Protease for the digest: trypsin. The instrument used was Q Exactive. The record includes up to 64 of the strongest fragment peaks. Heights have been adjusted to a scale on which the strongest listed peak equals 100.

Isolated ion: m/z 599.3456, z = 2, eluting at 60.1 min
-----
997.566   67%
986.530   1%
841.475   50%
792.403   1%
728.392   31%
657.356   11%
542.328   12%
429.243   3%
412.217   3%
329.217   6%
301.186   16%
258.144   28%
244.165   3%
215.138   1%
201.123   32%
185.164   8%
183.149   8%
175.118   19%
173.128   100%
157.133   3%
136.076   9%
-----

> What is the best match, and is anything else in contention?
TVGVLADLQGPK (confident, 99%)

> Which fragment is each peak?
{"a2+": 173.128, "b2+": 201.123, "y2+": 244.165, "b3+": 258.144, "y3+": 301.186, "y4-NH3+": 412.217, "y4+": 429.243, "y5+": 542.328, "y6+": 657.356, "y7+": 728.392, "y8+": 841.475, "y10+": 997.566}

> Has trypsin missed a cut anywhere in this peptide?
Zero.

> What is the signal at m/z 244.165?
m/z 244.165 is assigned as y2+, that is, the last 2 residues (PK), charge 1+.